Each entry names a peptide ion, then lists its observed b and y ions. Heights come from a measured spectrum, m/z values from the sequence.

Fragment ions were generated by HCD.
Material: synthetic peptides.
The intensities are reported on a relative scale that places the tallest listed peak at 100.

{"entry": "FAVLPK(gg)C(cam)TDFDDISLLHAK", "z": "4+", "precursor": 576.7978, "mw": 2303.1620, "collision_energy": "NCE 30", "mz_array": [147.113, 218.150, 219.113, 318.181, 334.708, 355.209, 391.250, 431.265, 448.764, 468.293, 506.277, 579.811, 581.377, 625.309, 637.325, 663.003, 668.409, 687.849, 762.345, 767.864, 781.493, 888.933, 896.520, 918.945, 937.459, 994.001, 1011.547, 1158.615, 1273.642], "intensity_array": [5.0, 10.0, 78.0, 61.0, 8.0, 25.0, 9.0, 12.0, 6.0, 25.0, 5.0, 5.0, 24.0, 48.0, 3.0, 17.0, 100.0, 6.0, 3.0, 8.0, 15.0, 3.0, 18.0, 4.0, 84.0, 5.0, 15.0, 5.0, 3.0], "ann": ["y1", "y2", "b2", "b3", "y6++", "y3", "y7++", "b4", "y8++", "y4", "y9++", "y10++", "y5", "y15+++", "y11++", "y16+++", "y6", "y12++", "b12++", "y13++", "y7", "y14++", "y8", "b15++", "y15++", "y16++", "y9", "y10", "y11"]}

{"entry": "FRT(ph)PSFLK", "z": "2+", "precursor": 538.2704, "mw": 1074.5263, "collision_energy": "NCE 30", "mz_array": [147.113, 260.197, 304.177, 407.265, 485.191, 591.350, 669.276, 816.344, 929.428], "intensity_array": [100.0, 46.0, 13.0, 15.0, 75.0, 94.0, 10.0, 35.0, 66.0], "ann": ["y1", "y2", "b2", "y3", "b3", "y5", "b5", "b6", "b7"]}

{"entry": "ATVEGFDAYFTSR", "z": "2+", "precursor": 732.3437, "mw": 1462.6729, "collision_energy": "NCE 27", "mz_array": [173.092, 175.119, 262.151, 272.160, 363.199, 401.203, 458.225, 510.267, 596.767, 605.293, 646.301, 673.330, 720.320, 744.367, 859.394, 1006.463, 1063.484, 1192.527, 1291.595], "intensity_array": [13.0, 4.0, 6.0, 4.0, 13.0, 12.0, 3.0, 23.0, 4.0, 2.0, 9.0, 24.0, 2.0, 27.0, 45.0, 26.0, 100.0, 62.0, 13.0], "ann": ["b2", "y1", "y2", "b3", "y3", "b4", "b5", "y4", "y10++", "b6", "y11++", "y5", "b7", "y6", "y7", "y8", "y9", "y10", "y11"]}

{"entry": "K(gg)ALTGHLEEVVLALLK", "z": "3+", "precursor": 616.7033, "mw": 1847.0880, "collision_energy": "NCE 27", "mz_array": [147.113, 260.197, 314.182, 361.701, 373.281, 418.243, 427.266, 444.318, 482.764, 547.285, 557.402, 563.858, 596.820, 646.354, 656.471, 660.898, 702.896, 711.422, 722.394, 738.414, 755.539, 767.964, 794.956, 803.482, 884.582, 1013.624, 1126.708], "intensity_array": [14.0, 16.0, 21.0, 37.0, 6.0, 23.0, 12.0, 7.0, 30.0, 34.0, 14.0, 6.0, 33.0, 18.0, 24.0, 22.0, 20.0, 39.0, 25.0, 53.0, 21.0, 100.0, 15.0, 36.0, 37.0, 42.0, 13.0], "ann": ["y1", "y2", "b2", "b6++", "y3", "b7++", "b3", "y4", "b8++", "b9++", "y5", "y10++", "b10++", "b11++", "y6", "y12++", "b12++", "y13++", "b6", "b13++", "y7", "y14++", "b14++", "y15++", "y8", "y9", "y10"]}

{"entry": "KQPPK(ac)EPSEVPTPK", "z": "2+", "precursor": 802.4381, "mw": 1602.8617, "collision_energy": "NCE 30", "mz_array": [147.113, 244.166, 257.161, 442.266, 541.334, 625.835, 674.361, 729.385, 750.414, 854.462, 983.504, 1153.610, 1162.610, 1250.663, 1347.715, 1360.711], "intensity_array": [1.0, 24.0, 5.0, 8.0, 5.0, 6.0, 100.0, 4.0, 1.0, 9.0, 1.0, 1.0, 4.0, 4.0, 20.0, 1.0], "ann": ["y1", "y2", "b2", "y4", "y5", "y11++", "y12++", "b13++", "b6", "y8", "y9", "y10", "b10", "y11", "y12", "b12"]}

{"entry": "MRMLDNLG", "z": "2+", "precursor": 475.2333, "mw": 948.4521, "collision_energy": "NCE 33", "mz_array": [189.123, 288.149, 324.154, 381.175, 419.189, 437.717, 532.273, 647.300, 761.343], "intensity_array": [6.0, 6.0, 2.0, 2.0, 6.0, 2.0, 10.0, 47.0, 100.0], "ann": ["y2", "b2", "b5++", "b6++", "b3", "b7++", "b4", "b5", "b6"]}

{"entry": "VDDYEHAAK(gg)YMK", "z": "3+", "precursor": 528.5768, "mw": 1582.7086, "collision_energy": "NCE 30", "mz_array": [147.113, 215.103, 278.153, 330.130, 441.217, 481.747, 546.269, 627.800, 683.354, 685.314, 742.827, 754.392, 825.429, 962.488, 1091.530], "intensity_array": [7.0, 9.0, 5.0, 2.0, 6.0, 14.0, 5.0, 12.0, 4.0, 37.0, 100.0, 10.0, 15.0, 10.0, 3.0], "ann": ["y1", "b2", "y2", "b3", "y3", "y7++", "y8++", "y9++", "y4", "y10++", "y11++", "y5", "y6", "y7", "y8"]}

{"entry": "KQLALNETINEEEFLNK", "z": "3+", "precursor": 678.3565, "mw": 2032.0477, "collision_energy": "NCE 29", "mz_array": [147.113, 257.161, 261.156, 334.708, 370.245, 374.240, 390.200, 399.229, 441.282, 449.753, 506.295, 511.743, 521.308, 554.366, 563.317, 568.285, 627.838, 650.351, 668.409, 692.359, 756.881, 779.393, 797.452, 898.499, 908.436, 1011.583, 1022.479, 1125.626, 1135.563, 1236.611, 1365.653], "intensity_array": [16.0, 5.0, 64.0, 4.0, 22.0, 31.0, 2.0, 18.0, 22.0, 18.0, 2.0, 6.0, 40.0, 51.0, 3.0, 3.0, 9.0, 35.0, 27.0, 2.0, 2.0, 52.0, 39.0, 61.0, 36.0, 19.0, 100.0, 5.0, 21.0, 7.0, 2.0], "ann": ["y1", "b2", "y2", "b6++", "b3", "y3", "y6++", "b7++", "b4", "b8++", "b9++", "y8++", "y4", "b5", "b10++", "y9++", "b11++", "y5", "b6", "b12++", "b13++", "y6", "b7", "b8", "y7", "b9", "y8", "b10", "y9", "y10", "y11"]}

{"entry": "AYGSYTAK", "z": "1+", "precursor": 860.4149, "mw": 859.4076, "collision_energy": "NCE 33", "mz_array": [147.113, 218.150, 235.108, 292.129, 319.198, 379.161, 482.261, 542.225, 569.293, 626.314, 643.272, 714.309, 789.378], "intensity_array": [30.0, 38.0, 33.0, 26.0, 100.0, 31.0, 45.0, 7.0, 25.0, 57.0, 17.0, 9.0, 15.0], "ann": ["y1", "y2", "b2", "b3", "y3", "b4", "y4", "b5", "y5", "y6", "b6", "b7", "y7"]}

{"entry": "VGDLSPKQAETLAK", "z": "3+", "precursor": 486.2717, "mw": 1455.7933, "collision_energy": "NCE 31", "mz_array": [147.113, 157.097, 218.150, 272.124, 331.234, 385.208, 432.282, 444.761, 493.287, 536.803, 561.324, 593.346, 632.361, 650.859, 655.851, 679.370, 760.420, 825.446, 888.515, 985.568, 1072.600], "intensity_array": [33.0, 13.0, 19.0, 9.0, 3.0, 1.0, 7.0, 5.0, 31.0, 25.0, 4.0, 16.0, 8.0, 21.0, 21.0, 100.0, 7.0, 2.0, 2.0, 11.0, 3.0], "ann": ["y1", "b2", "y2", "b3", "y3", "b4", "y4", "y8++", "y9++", "y10++", "y5", "y11++", "y6", "y12++", "b13++", "y13++", "y7", "b8", "y8", "y9", "y10"]}

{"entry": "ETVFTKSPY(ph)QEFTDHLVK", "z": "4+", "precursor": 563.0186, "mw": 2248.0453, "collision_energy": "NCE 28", "mz_array": [147.113, 231.098, 246.181, 248.666, 356.703, 359.265, 430.237, 486.222, 496.324, 515.232, 557.931, 591.613, 611.351, 640.636, 673.659, 712.399, 728.829, 772.345, 836.393, 859.467, 886.916, 988.510], "intensity_array": [29.0, 7.0, 10.0, 6.0, 5.0, 5.0, 33.0, 36.0, 18.0, 18.0, 25.0, 76.0, 19.0, 100.0, 20.0, 47.0, 59.0, 57.0, 7.0, 27.0, 16.0, 17.0], "ann": ["y1", "b2", "y2", "y4++", "y6++", "y3", "y7++", "y11+++", "y4", "y12+++", "y13+++", "y14+++", "y5", "y15+++", "y16+++", "y6", "y11++", "y12++", "y13++", "y7", "y14++", "y8"]}

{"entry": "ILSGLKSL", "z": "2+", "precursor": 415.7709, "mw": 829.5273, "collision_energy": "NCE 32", "mz_array": [132.102, 219.134, 227.175, 347.229, 350.224, 359.229, 371.229, 460.313, 517.334, 604.366, 699.440, 717.451], "intensity_array": [14.0, 8.0, 40.0, 64.0, 4.0, 5.0, 9.0, 9.0, 18.0, 100.0, 13.0, 33.0], "ann": ["y1", "y2", "b2", "y3", "b7++", "y7++", "b4", "y4", "y5", "y6", "b7", "y7"]}

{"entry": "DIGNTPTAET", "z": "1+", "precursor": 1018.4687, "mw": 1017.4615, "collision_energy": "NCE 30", "mz_array": [229.118, 249.108, 320.145, 400.183, 501.230, 518.246, 619.293, 899.411], "intensity_array": [9.0, 4.0, 4.0, 6.0, 26.0, 100.0, 15.0, 5.0], "ann": ["b2", "y2", "y3", "b4", "b5", "y5", "y6", "b9"]}